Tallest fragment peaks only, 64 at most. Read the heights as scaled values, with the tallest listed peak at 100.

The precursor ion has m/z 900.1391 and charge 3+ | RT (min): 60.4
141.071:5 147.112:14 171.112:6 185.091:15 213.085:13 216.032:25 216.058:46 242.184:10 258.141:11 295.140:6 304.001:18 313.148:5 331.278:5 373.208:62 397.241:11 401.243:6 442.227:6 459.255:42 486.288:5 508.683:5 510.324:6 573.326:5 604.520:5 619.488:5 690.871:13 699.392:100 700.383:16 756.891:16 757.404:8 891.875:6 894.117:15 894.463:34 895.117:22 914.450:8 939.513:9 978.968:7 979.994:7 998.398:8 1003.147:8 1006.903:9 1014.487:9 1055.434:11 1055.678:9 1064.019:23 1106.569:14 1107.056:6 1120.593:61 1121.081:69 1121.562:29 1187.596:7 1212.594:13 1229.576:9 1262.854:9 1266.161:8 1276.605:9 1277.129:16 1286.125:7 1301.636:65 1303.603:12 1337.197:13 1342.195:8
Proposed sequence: VAATSIEGSRVDDQRLEEVALPSQK
Probability: 0.90
Formula: C113H192N34O42 | Precursor mass error: +0.8 ppm | Matched intensity: 46% | Bond coverage: 8 of 24 | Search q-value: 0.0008 | Source protein: A-kinase anchoring protein 12 (AKAP12, A0A3Q1MSB2) | Measured neutral mass: 2697.395 Da
Fragment annotation:
mz,ion
147.112,y1+
171.112,b2+
258.141,y2-NH3+
295.140,internal-PSQ-H2O
313.148,internal-PSQ
373.208,internal-ATSI
442.227,y4-NH3+
459.255,y4+
690.871,y12-NH3++
699.392,y12++
756.891,y13++
894.463,prec-NH3+++
914.450,b17++
978.968,b18++
1064.019,b20++
1120.593,b21++
1301.636,b13+

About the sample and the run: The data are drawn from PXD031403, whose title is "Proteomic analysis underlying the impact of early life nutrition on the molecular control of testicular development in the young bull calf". Source species: Bos taurus. The digesting enzyme was trypsin. MS/MS on Q Exactive, fragmentation by HCD.